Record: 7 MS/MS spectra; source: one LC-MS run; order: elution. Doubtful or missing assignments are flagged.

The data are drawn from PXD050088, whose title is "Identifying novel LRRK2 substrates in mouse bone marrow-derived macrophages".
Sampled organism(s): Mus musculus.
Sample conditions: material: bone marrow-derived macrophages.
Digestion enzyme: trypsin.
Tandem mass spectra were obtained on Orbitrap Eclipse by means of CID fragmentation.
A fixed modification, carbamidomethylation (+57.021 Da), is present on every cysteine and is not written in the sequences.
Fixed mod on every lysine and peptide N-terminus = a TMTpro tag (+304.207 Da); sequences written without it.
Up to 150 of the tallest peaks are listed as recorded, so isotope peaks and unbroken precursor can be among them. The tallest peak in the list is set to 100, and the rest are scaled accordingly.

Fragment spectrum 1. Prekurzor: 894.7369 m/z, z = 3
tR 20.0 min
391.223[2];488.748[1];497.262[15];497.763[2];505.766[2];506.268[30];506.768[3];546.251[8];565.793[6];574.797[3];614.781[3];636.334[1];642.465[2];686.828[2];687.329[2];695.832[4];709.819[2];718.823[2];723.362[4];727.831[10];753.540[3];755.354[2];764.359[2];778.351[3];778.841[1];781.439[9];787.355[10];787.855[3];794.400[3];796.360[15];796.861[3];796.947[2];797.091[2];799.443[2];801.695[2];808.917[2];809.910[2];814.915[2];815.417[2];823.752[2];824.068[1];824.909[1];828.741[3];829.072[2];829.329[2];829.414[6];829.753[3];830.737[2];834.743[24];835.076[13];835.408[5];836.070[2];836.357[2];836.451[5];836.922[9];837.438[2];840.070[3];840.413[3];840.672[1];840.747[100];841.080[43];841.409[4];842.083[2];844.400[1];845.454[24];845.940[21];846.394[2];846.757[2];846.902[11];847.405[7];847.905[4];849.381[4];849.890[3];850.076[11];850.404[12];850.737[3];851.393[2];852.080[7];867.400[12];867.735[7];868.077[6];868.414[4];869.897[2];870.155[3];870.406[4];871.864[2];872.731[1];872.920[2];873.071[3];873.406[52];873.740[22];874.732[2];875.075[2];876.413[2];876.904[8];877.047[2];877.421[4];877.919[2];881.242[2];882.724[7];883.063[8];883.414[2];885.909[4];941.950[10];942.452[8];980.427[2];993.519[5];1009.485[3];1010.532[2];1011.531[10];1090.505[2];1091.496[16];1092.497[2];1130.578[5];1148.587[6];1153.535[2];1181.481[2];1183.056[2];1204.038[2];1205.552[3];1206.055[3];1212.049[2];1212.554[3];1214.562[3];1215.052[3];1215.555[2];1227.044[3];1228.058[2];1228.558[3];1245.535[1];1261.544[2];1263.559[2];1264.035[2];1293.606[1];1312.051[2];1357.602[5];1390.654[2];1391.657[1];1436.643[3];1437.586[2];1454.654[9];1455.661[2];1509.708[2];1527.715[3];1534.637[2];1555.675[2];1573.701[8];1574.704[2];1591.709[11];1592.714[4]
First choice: NRHS[Phospho]PDHPGM[Oxidation]GSSQASSSSSLR 90%
Bonds covered: 8 of 21
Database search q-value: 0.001
Observed mass: 2681.189 Da
Peak annotations: 873.406 [precursor-CH4SO^3+], 873.740 [precursor-CH4SO^3+ 13C], 1091.496 [b(6)], 796.360 [y(16)^2+], 497.262 [b(6)-H3PO4^2+], 1591.709 [y(16)], 727.831 [y(15)^2+], 787.355 [y(16)-H2O^2+], 781.439 [b(4)-H3PO4], 1454.654 [y(15)], 546.251 [b(6)^2+], 1573.701 [y(16)-H2O], 565.793 [b(7)-H3PO4^2+], 1130.578 [b(7)-H3PO4], 993.519 [b(6)-H3PO4], 1357.602 [y(14)], 695.832 [y(15)-CH4SO^2+], 1592.714 [y(16) 13C], 723.362 [y(7)], 796.861 [y(16)^2+ 13C], 1527.715 [y(16)-CH4SO], 1228.558 [b(7)], 1009.485 [y(10)], 1205.552 [b(21)-H3PO4^2+], 1206.055 [b(21)-H3PO4^2+ 13C], 794.400 [y(8)], 1436.643 [y(15)-H2O], 787.855 [y(16)-H2O^2+ 13C], 614.781 [b(7)^2+], 1574.704 [y(16)-H2O 13C], 497.763 [b(6)-H3PO4^2+ 13C], 391.223 [b(4)-H3PO4^2+], 718.823 [y(15)-H2O^2+], 764.359 [y(16)-CH4SO^2+], 1092.497 [b(6) 13C], 1390.654 [y(15)-CH4SO], 1153.535 [y(12)], 1455.661 [y(15) 13C], 980.427 [b(15)^2+], 1391.657 [y(15)-CH4SO 13C], 636.334 [y(6)], 1293.606 [y(14)-CH4SO], 1245.535 [b(21)-H2O^2+]

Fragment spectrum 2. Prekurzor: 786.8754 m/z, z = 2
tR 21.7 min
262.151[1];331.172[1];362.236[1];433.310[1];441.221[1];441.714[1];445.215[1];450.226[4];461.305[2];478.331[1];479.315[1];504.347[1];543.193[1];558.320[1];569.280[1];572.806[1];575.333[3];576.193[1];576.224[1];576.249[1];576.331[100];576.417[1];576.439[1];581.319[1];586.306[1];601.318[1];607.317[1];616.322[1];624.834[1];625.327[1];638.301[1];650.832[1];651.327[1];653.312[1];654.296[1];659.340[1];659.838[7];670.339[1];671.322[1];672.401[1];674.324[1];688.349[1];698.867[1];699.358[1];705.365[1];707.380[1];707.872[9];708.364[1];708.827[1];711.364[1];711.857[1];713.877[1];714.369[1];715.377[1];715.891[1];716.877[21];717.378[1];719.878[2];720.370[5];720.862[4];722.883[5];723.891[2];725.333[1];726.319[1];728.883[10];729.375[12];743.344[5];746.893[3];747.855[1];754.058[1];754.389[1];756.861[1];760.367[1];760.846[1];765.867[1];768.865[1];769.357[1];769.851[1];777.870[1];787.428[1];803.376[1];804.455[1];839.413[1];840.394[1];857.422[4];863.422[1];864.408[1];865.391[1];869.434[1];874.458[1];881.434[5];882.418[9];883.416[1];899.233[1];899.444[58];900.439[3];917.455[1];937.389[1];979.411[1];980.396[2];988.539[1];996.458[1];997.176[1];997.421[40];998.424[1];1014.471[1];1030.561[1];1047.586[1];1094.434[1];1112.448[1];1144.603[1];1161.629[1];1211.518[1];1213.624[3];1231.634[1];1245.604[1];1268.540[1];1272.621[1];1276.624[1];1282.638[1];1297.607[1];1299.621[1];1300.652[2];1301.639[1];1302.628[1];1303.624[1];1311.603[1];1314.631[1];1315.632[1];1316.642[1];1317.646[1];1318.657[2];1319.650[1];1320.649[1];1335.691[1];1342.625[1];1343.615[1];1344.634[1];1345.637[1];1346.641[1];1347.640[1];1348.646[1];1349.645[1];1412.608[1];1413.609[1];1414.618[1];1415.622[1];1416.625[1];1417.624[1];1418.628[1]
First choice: GVDPNSRNS[Phospho]SR 55%; alternatively GVDPNSRNSS[Phospho]R 45%
Observed mass: 1571.736 Da
Peak annotations for the leading candidate: 576.331 [b(3)], 899.444 [y(8)-H3PO4], 997.421 [y(8)], 450.226 [y(8)-H3PO4^2+], 1213.624 [b(9)-H3PO4], 900.439 [y(8)-H3PO4 13C], 461.305 [b(2)], 980.396 [y(8)-NH3], 1300.652 [b(10)-H3PO4], 979.411 [y(8)-H2O], 998.424 [y(8) 13C], 1144.603 [b(8)], 1030.561 [b(7)], 650.832 [b(10)-H3PO4^2+], 362.236 [b(1)], 1112.448 [y(9)], 445.215 [y(4)-H3PO4], 688.349 [y(6)-H3PO4], 1014.471 [y(9)-H3PO4], 262.151 [y(2)], 433.310 [a(2)], 331.172 [y(3)-H3PO4], 569.280 [internal PNSRN], 874.458 [b(6)], 607.317 [b(9)-H3PO4^2+], 572.806 [b(8)^2+], 1094.434 [y(9)-H2O], 777.870 [precursor-H2O^2+], 543.193 [y(4)], 1211.518 [y(10)], 558.320 [b(3)-H2O], 601.318 [y(5)-H3PO4], 1311.603 [b(9)]

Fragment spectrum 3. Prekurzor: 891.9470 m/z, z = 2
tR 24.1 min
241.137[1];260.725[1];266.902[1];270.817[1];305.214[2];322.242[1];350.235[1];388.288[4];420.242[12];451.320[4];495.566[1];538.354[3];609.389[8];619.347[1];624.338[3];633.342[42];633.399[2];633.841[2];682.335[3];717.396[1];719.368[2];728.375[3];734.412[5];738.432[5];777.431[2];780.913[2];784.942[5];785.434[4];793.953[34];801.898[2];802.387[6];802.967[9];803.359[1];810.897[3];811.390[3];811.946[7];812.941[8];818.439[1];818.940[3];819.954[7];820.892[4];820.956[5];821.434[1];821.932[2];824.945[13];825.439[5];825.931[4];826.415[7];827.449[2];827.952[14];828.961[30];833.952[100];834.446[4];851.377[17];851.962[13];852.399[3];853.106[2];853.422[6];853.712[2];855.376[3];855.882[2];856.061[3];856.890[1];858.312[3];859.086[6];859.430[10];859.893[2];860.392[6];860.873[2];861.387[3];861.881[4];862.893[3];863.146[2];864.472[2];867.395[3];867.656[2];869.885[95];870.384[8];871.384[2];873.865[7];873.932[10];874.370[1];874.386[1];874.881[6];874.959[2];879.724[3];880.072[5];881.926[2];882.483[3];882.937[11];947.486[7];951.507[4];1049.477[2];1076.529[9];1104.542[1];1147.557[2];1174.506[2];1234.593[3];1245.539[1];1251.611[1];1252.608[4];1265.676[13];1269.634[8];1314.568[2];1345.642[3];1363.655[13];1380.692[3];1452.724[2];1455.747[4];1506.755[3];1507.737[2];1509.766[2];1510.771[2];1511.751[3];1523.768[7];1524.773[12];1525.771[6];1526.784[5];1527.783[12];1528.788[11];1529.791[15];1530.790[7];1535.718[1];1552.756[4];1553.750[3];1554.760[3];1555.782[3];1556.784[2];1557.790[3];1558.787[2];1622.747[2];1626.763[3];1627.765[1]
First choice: DGTRS[Phospho]GSEASK 85%; alternatively DGTRSGS[Phospho]EASK 10%
Bonds covered: 7 of 10
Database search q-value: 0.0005
Observed mass: 1781.879 Da
Peak annotations for the leading candidate: 633.342 [y(10)-H3PO4^2+], 1363.655 [y(10)], 1265.676 [y(10)-H3PO4], 420.242 [b(1)], 882.937 [precursor-H2O^2+], 1076.529 [b(8)-H3PO4], 609.389 [y(3)], 947.486 [b(7)-H3PO4], 734.412 [b(4)], 738.432 [y(4)], 451.320 [y(1)], 951.507 [y(7)-H3PO4], 882.483 [y(6)], 682.335 [y(10)^2+], 1234.593 [b(10)-H3PO4], 538.354 [y(2)], 1345.642 [y(10)-H2O], 1314.568 [b(10)-H2O], 864.472 [y(6)-H2O], 1147.557 [b(9)-H3PO4], 1174.506 [b(8)], 305.214 [intact tag], 1049.477 [y(7)], 633.841 [y(10)-H3PO4^2+ 13C], 1245.539 [b(9)]

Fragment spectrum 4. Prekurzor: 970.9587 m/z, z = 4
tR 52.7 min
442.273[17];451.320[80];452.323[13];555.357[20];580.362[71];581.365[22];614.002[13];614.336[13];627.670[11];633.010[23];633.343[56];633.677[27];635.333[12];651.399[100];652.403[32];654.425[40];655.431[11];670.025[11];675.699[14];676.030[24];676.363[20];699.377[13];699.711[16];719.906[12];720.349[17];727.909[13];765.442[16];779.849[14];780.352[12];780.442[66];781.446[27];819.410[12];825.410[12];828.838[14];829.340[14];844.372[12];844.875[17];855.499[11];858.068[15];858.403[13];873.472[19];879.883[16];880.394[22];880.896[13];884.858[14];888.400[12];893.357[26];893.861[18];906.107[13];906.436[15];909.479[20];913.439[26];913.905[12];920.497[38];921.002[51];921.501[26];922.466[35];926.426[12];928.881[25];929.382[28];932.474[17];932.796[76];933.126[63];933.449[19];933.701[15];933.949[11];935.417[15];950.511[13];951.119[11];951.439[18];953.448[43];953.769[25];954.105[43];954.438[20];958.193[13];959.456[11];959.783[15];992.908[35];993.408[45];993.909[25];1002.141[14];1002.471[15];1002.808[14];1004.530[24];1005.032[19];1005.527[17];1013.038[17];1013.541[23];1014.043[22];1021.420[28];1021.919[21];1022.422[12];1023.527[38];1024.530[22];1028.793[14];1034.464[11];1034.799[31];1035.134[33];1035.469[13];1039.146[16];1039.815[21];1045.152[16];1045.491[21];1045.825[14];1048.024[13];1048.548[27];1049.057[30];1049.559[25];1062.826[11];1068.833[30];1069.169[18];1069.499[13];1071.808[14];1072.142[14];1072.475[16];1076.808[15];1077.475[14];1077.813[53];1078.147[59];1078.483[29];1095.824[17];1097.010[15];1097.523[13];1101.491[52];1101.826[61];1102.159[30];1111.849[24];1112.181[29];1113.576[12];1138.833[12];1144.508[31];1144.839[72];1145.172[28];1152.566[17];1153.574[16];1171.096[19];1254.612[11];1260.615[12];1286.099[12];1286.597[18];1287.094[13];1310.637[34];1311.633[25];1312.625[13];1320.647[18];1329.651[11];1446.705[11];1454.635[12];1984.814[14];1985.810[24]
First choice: HIVSNDSS[Phospho]DSDDEAQGPKGTENEEAEK 50%; alternatively HIVSNDSSDS[Phospho]DDEAQGPKGTENEEAEK 45%; alternatively HIVSNDS[Phospho]SDSDDEAQGPKGTENEEAEK 5%
Observed mass: 3879.806 Da
Peak annotations for the leading candidate: 651.399 [y(3)], 451.320 [y(1)], 580.362 [y(2)], 780.442 [y(4)], 921.002 [y(11)^2+ 13C], 993.408 [b(15)^2+ 13C], 654.425 [b(3)], 920.497 [y(11)^2+], 1023.527 [y(6)], 992.908 [b(15)^2+], 1310.637 [y(9)], 1035.134 [b(23)^3+ 13C2], 652.403 [y(3) 13C], 1034.799 [b(23)^3+ 13C], 1021.420 [b(16)^2+], 929.382 [b(14)^2+ 13C], 781.446 [y(4) 13C], 893.357 [b(13)^2+], 921.501 [y(11)^2+ 13C2], 1311.633 [y(9) 13C], 993.909 [b(15)^2+ 13C2], 928.881 [b(14)^2+], 676.030 [y(13)^3+ 13C], 1985.810 [b(15) 13C], 1004.530 [y(13)-NH3^2+], 1013.541 [y(13)^2+ 13C], 633.010 [y(12)^3+], 1024.530 [y(6) 13C], 581.365 [y(2) 13C], 1014.043 [y(13)^2+ 13C2], 1021.919 [b(16)^2+ 13C], 676.363 [y(13)^3+ 13C2], 555.357 [b(2)], 909.479 [y(5)], 1005.032 [y(13)-NH3^2+ 13C], 1286.597 [b(18)^2+ 13C], 893.861 [b(13)^2+ 13C], 1013.038 [y(13)^2+], 1152.566 [y(7)], 442.273 [b(1)], 1005.527 [y(13)-NH3^2+ 13C2], 844.875 [b(13)-H3PO4^2+ 13C], 1153.574 [y(7) 13C], 699.711 [y(14)^3+ 13C], 879.883 [b(14)-H3PO4^2+], 675.699 [y(13)^3+], 1984.814 [b(15)], 828.838 [b(12)^2+], 779.849 [b(12)-H3PO4^2+], 829.340 [b(12)^2+ 13C], 1035.469 [b(23)^3+ 13C3], 699.377 [y(14)^3+], 614.336 [y(11)^3+ 13C], 1287.094 [b(18)^2+ 13C2], 614.002 [y(11)^3+], 452.323 [y(1) 13C], 780.352 [b(12)-H3PO4^2+ 13C], 1022.422 [b(16)^2+ 13C2], 844.372 [b(13)-H3PO4^2+], 1286.099 [b(18)^2+], 1034.464 [b(23)^3+], 655.431 [b(3) 13C], 855.499 [b(5)]

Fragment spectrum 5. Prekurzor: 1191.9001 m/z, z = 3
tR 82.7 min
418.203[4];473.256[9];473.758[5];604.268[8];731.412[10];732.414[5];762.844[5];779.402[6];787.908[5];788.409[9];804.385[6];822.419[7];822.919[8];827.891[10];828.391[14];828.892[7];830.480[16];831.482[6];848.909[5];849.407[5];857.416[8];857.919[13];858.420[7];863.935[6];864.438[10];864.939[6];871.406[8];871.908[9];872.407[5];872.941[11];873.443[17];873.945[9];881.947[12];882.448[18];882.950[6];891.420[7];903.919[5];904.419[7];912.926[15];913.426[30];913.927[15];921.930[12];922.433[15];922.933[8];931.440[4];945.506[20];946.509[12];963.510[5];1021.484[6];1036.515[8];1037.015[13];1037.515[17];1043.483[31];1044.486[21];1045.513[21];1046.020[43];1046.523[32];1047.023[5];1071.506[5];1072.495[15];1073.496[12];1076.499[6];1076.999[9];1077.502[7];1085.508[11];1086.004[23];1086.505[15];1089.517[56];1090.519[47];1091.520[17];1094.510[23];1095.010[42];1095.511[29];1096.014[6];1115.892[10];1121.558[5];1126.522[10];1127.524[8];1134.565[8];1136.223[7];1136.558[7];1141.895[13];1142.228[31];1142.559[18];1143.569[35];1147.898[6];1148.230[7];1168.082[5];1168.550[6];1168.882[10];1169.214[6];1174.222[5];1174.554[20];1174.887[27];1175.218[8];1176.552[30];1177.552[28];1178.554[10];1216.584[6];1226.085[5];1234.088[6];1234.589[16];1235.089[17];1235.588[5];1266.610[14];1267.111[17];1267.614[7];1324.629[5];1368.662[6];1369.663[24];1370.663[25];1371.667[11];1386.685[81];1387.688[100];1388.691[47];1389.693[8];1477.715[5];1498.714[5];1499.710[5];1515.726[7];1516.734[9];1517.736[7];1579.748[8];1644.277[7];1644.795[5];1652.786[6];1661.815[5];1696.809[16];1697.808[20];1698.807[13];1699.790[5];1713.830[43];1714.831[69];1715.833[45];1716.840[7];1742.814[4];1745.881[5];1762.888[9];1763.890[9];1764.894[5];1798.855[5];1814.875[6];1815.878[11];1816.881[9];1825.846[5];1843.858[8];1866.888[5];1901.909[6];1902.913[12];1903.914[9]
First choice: RSNS[Phospho]VDTGPSSSLSTPTEPLSPTSSLGEERN 50%; alternatively RS[Phospho]NSVDTGPSSSLSTPTEPLSPTSSLGEERN 45%
Observed mass: 3572.678 Da
Peak annotations for the leading candidate: 1387.688 [y(13) 13C], 1386.685 [y(13)], 1714.831 [y(16) 13C], 1089.517 [y(10)], 1388.691 [y(13) 13C2], 1090.519 [y(10) 13C], 1715.833 [y(16) 13C2], 1713.830 [y(16)], 1046.020 [b(18)-H3PO4^2+ 13C], 1095.010 [b(18)^2+ 13C], 1046.523 [b(18)-H3PO4^2+ 13C2], 1043.483 [b(6)], 1176.552 [y(11)], 1095.511 [b(18)^2+ 13C2], 1177.552 [y(11) 13C], 1370.663 [y(13)-NH3 13C], 1369.663 [y(13)-NH3], 1094.510 [b(18)^2+], 1086.004 [b(18)-NH3^2+], 1045.513 [b(18)-H3PO4^2+], 1044.486 [b(6) 13C], 1697.808 [y(16)-NH3 13C], 945.506 [b(6)-H3PO4], 882.448 [b(15)-H3PO4^2+ 13C], 1091.520 [y(10) 13C2], 1235.089 [b(21)-NH3^2+ 13C], 1696.809 [y(16)-NH3], 830.480 [b(5)-H3PO4], 1234.589 [b(21)-NH3^2+], 922.433 [b(15)-H2O^2+ 13C], 1086.505 [b(18)-NH3^2+ 13C], 1072.495 [y(10)-NH3], 828.391 [b(13)-NH3^2+], 1698.807 [y(16)-NH3 13C2], 857.919 [y(16)^2+ 13C], 1073.496 [y(10)-NH3 13C], 921.930 [b(15)-H2O^2+], 946.509 [b(6)-H3PO4 13C], 881.947 [b(15)-H3PO4^2+], 1902.913 [y(18) 13C], 1815.878 [y(17) 13C], 1371.667 [y(13)-NH3 13C2], 1085.508 [b(18)-H2O^2+], 731.412 [b(4)-H3PO4], 1178.554 [y(11) 13C2], 827.891 [b(13)-H2O^2+], 1126.522 [b(7)-H2O], 1516.734 [y(14) 13C], 1763.890 [b(15)-H3PO4 13C], 473.256 [b(6)-H3PO4^2+], 1816.881 [y(17) 13C2], 1903.914 [y(18) 13C2], 788.409 [b(13)-H3PO4^2+ 13C], 871.908 [b(14)-H2O^2+ 13C], 1762.888 [b(15)-H3PO4], 857.416 [y(16)^2+], 1127.524 [b(7)-H2O 13C], 871.406 [b(14)-H2O^2+], 604.268 [y(5)], 1389.693 [y(13) 13C3], 922.933 [b(15)-H2O^2+ 13C2], 1515.726 [y(14)], 891.420 [y(8)], 858.420 [y(16)^2+ 13C2], 1517.736 [y(14) 13C2], 1716.840 [y(16) 13C3], 828.892 [b(13)-NH3^2+ 13C], 1096.014 [b(18)^2+ 13C3], 804.385 [y(7)], 1901.909 [y(18)], 1234.088 [b(21)-H2O^2+], 882.950 [b(15)-H3PO4^2+ 13C2], 831.482 [b(5)-H3PO4 13C], 1814.875 [y(17)], 1368.662 [y(13)-H2O], 872.407 [b(14)-H2O^2+ 13C2], 1047.023 [b(18)-H3PO4^2+ 13C3], 787.908 [b(13)-H3PO4^2+], 1764.894 [b(15)-H3PO4 13C2], 473.758 [b(6)-H3PO4^2+ 13C], 849.407 [y(16)-NH3^2+ 13C], 732.414 [b(4)-H3PO4 13C], 1071.506 [y(10)-H2O], 1499.710 [y(14)-NH3 13C], 1498.714 [y(14)-NH3], 1235.588 [b(21)-NH3^2+ 13C2], 848.909 [y(16)-NH3^2+], 418.203 [y(3)]

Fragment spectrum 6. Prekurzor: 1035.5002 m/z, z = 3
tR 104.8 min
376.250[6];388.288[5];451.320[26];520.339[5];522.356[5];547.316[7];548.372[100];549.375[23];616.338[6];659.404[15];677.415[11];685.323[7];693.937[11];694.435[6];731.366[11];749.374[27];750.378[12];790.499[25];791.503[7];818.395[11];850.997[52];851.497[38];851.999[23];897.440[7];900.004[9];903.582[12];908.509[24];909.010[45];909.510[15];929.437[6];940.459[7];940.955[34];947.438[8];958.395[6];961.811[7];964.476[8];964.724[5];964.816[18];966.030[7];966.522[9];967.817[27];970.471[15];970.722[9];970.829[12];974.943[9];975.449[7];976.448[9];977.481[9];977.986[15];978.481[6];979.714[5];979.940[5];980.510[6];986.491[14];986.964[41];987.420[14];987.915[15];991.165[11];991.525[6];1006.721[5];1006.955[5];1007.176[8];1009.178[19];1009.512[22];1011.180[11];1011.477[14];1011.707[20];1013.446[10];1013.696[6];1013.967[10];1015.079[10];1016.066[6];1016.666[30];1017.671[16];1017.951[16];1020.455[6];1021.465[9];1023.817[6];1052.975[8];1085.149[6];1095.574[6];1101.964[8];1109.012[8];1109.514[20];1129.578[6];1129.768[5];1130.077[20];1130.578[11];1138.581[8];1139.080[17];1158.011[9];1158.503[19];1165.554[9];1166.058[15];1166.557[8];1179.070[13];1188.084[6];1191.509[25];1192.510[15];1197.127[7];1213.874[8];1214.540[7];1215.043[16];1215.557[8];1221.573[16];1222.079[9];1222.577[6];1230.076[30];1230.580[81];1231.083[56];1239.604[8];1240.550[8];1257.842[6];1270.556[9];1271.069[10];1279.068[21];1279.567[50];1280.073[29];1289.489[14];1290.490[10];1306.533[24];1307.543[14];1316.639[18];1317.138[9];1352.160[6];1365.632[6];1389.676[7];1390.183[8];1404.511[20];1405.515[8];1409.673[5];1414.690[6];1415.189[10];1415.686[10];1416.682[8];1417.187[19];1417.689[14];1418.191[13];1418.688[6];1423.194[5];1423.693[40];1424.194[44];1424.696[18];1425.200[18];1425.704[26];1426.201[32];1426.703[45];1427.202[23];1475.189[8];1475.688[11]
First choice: AGNSDS[Phospho]EEDDANERVDLILEPK 95%
Bonds covered: 13 of 21
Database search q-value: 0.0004
Observed mass: 3103.479 Da
Peak annotations: 548.372 [y(2)], 1230.580 [b(20)-H3PO4^2+ 13C], 1231.083 [b(20)-H3PO4^2+ 13C2], 850.997 [y(12)^2+], 1279.567 [b(20)^2+ 13C], 909.010 [y(13)^2+ 13C], 851.497 [y(12)^2+ 13C], 1016.666 [y(6)], 1230.076 [b(20)-H3PO4^2+], 1280.073 [b(20)^2+ 13C2], 749.374 [b(5)], 451.320 [y(1)], 790.499 [y(4)], 1191.509 [b(9)-H3PO4], 908.509 [y(13)^2+], 1306.533 [b(10)-H3PO4], 851.999 [y(12)^2+ 13C2], 549.375 [y(2) 13C], 1279.068 [b(20)^2+], 1109.514 [b(18)-H3PO4^2+ 13C], 1404.511 [b(10)], 1158.503 [b(18)^2+ 13C], 1017.671 [y(6) 13C], 1215.043 [b(19)^2+ 13C], 659.404 [y(3)-H2O], 1192.510 [b(9)-H3PO4 13C], 909.510 [y(13)^2+ 13C2], 1166.058 [b(19)-H3PO4^2+ 13C], 1289.489 [b(9)], 1307.543 [b(10)-H3PO4 13C], 750.378 [b(5) 13C], 903.582 [y(5)], 693.937 [y(9)^2+], 677.415 [y(3)], 818.395 [b(6)-H3PO4], 731.366 [b(5)-H2O], 1290.490 [b(9) 13C], 1158.011 [b(18)^2+], 900.004 [y(13)-NH3^2+], 1165.554 [b(19)-H3PO4^2+], 1270.556 [b(20)-NH3^2+], 1109.012 [b(18)-H3PO4^2+], 1405.515 [b(10) 13C], 1166.557 [b(19)-H3PO4^2+ 13C2], 947.438 [b(7)-H3PO4], 791.503 [y(4) 13C], 1214.540 [b(19)^2+], 547.316 [b(3)], 966.030 [y(14)^2+], 694.435 [y(9)^2+ 13C], 616.338 [b(4)-H2O], 1129.578 [y(17)-H3PO4^2+], 376.250 [b(1)]

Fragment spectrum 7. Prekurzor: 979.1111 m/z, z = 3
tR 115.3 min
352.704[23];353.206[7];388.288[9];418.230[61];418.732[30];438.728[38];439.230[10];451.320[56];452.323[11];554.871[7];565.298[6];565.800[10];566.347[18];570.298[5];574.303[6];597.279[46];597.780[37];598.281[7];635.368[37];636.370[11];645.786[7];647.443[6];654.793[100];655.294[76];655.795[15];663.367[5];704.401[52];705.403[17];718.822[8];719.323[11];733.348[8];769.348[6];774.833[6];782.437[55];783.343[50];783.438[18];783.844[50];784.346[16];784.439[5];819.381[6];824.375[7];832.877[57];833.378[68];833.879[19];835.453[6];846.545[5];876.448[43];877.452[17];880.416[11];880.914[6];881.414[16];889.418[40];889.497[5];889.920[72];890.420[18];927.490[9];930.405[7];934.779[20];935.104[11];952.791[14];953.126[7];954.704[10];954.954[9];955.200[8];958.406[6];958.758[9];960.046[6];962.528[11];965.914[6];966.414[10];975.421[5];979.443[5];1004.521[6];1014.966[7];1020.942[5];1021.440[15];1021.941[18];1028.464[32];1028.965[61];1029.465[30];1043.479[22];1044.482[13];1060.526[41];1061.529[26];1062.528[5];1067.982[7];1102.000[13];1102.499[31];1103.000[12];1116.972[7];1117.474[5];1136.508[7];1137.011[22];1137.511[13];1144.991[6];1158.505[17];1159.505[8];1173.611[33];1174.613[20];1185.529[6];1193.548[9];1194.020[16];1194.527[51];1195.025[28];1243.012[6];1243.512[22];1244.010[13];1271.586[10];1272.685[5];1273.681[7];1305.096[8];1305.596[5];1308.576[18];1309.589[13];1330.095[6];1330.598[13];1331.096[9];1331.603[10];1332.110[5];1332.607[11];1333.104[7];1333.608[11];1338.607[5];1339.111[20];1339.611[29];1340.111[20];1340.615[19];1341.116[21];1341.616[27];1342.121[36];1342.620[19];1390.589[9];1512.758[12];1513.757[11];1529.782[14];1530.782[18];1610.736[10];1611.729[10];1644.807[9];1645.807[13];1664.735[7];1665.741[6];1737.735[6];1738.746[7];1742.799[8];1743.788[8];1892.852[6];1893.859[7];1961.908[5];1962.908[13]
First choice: LGDS[Phospho]GEAFFVQELDSDEEDVPPR 60%; alternatively something unlisted 40%
Observed mass: 2934.311 Da
Peak annotations: 1043.479 [y(9)], 1308.576 [b(9)], 1158.505 [y(10)], 1962.908 [b(15)-NH3], 1044.482 [y(9) 13C], 1309.589 [b(9) 13C], 1611.729 [y(14)-NH3 13C], 1610.736 [y(14)-NH3], 1271.586 [y(11)], 1159.505 [y(10) 13C], 1893.859 [b(14) 13C], 824.375 [y(7)-NH3], 1664.735 [b(12)], 1665.741 [b(12) 13C], 1892.852 [b(14)], 1961.908 [b(15)-H2O]